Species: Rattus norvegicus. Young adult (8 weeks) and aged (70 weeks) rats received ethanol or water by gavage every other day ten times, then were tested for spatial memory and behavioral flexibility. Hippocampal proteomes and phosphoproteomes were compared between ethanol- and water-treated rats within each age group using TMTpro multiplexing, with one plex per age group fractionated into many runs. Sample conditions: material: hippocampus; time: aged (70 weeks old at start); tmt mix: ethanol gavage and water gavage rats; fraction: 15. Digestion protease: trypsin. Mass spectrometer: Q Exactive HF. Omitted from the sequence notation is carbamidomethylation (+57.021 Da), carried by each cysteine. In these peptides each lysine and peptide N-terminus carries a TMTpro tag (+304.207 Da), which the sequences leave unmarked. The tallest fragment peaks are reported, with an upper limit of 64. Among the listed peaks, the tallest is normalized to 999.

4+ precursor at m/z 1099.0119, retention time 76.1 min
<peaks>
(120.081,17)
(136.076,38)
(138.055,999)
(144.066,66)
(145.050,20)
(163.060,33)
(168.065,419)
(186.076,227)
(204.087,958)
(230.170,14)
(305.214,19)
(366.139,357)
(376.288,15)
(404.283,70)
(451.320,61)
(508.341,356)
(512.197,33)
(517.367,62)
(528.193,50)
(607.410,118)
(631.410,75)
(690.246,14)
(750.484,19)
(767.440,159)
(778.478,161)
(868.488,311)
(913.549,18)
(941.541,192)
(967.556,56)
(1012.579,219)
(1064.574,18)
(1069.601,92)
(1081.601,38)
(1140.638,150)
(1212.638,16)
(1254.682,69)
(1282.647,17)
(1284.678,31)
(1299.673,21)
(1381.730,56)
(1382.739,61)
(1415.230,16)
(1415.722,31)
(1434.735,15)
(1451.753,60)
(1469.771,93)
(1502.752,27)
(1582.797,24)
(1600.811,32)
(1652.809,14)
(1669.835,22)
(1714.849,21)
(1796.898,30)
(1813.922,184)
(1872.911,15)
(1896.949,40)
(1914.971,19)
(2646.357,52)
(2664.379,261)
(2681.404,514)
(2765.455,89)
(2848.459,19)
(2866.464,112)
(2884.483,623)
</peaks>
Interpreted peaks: 120.08 is immonium F | 136.08 is immonium Y | 138.06 is ox HexNAc fragment | 144.07 is ox HexNAc fragment | 168.07 is ox HexNAc-2H2O | 186.08 is ox HexNAc-H2O | 204.09 is ox HexNAc | 305.21 is intact tag | 366.14 is ox HexHexNAc | 376.29 is a1 | 404.28 is b1 | 451.32 is y1 | 508.34 is y2 | 512.20 is ox HexHexNAcFuc | 517.37 is b2 | 528.19 is ox Hex2HexNAc | 607.41 is y3 | 631.41 is b3 | 750.48 is a4 | 767.44 is y4 | 778.48 is b4 | 868.49 is y5 | 913.55 is a5 | 941.54 is b5 | 967.56 is y6 | 1012.58 is b6 | 1064.57 is y7-NH3 | 1069.60 is b7 | 1081.60 is y7 | 1140.64 is b8 | 1212.64 is y8 | 1254.68 is b9 | 1282.65 is y9-NH3 | 1299.67 is y9 | 1382.74 is b10 | 1451.75 is b11-H2O | 1469.77 is b11 | 1582.80 is b12-H2O | 1600.81 is b12 | 1652.81 is y13-NH3 | 1669.84 is y13 | 1714.85 is b13 | 1796.90 is b14-NH3 | 1813.92 is b14 | 1896.95 is b15-H2O | 1914.97 is b15 | 2681.40 is Y0 | 2884.48 is Y1
Ranking:
1) VINFYAGANQSMNVTCVGK carrying about 1712 Da of N-glycan of unsettled composition: fairly high
Precursor neutral mass: 4392.018 Da